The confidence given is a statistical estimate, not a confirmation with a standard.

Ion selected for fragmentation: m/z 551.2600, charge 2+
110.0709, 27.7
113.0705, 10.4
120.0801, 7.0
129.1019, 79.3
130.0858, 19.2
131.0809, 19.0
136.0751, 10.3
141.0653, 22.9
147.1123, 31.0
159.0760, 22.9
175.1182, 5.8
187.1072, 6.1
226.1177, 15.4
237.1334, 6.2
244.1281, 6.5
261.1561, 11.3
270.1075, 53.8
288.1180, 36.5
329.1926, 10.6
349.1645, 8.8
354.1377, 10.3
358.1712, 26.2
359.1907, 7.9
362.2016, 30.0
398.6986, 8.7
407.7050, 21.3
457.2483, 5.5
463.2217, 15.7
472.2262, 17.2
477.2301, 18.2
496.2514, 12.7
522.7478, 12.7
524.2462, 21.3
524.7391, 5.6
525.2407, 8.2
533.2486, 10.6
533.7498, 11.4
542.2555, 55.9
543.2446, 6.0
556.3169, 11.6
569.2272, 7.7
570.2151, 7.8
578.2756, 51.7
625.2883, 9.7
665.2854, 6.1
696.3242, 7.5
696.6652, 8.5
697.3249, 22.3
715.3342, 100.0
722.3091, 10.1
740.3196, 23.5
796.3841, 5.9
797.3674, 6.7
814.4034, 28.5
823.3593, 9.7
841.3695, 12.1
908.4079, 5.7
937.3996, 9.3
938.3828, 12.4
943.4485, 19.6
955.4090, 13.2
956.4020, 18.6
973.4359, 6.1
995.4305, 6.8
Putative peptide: GTEVHTDTNK (99%)
Modifications: none
Error: -4.0 ppm
Protein's organism: Homo sapiens
Fragment matches:
mz,ion
110.07,immonium H
129.10,y1-H2O
130.09,y1-NH3
131.08,a2
141.07,b2-H2O
147.11,y1
159.08,b2
237.13,VH internal
244.13,y2-NH3
261.16,y2
270.11,b3-H2O
288.12,b3
349.16,y6-H2O++
354.14,HTD internal
358.17,y6++
362.20,y3
398.70,y7-H2O++
407.71,y7++
463.22,y8-H2O++
472.23,y8++
477.23,y4
496.25,a5
522.75,y9++
524.25,b5
542.26,precursor-H2O++
578.28,y5
625.29,b6
697.32,y6-H2O
715.33,y6
722.31,b7-H2O
740.32,b7
814.40,y7
823.36,b8-H2O
841.37,b8
937.40,b9-H2O
938.38,b9-NH3
943.45,y8
955.41,b9

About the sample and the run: Species sampled: Homo sapiens. Sample details: material: colon biopsy tissue; clinical group: severe ulcerative colitis; treatment: none (no infliximab history). Enzyme used for proteolysis: trypsin. These are HCD spectra acquired on Orbitrap Exploris 480.